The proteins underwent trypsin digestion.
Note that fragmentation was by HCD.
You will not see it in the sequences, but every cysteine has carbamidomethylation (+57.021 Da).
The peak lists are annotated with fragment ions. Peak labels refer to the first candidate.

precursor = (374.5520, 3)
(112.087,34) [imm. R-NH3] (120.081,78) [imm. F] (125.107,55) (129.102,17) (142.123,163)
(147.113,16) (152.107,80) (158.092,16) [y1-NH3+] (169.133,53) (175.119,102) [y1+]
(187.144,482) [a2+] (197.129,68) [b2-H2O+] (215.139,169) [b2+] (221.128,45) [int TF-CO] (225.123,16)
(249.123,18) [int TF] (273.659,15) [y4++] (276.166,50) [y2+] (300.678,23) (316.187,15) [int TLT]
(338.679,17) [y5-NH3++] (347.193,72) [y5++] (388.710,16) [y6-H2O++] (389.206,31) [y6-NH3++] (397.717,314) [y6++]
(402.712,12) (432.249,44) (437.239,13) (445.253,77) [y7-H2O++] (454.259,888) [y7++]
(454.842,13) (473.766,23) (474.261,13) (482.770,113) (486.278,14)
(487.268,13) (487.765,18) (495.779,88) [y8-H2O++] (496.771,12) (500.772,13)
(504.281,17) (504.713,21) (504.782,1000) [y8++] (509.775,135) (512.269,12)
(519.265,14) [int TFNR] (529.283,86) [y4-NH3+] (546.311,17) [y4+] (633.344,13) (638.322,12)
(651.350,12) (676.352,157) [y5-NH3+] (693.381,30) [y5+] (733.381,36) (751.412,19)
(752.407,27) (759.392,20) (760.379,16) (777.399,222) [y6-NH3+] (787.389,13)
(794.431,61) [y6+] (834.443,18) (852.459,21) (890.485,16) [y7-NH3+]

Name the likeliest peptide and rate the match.
LTLTFNRTR - 99%

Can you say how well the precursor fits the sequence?
The calculated m/z comes out at 374.5524, for an error of -1.0 ppm.

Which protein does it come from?
ATP synthase F(1) complex subunit gamma, mitochondrial (ATP5F1C, P36542, Homo sapiens), residues 271 to 279; the same sequence is also encoded elsewhere (other genes: 1).

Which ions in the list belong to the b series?
b2.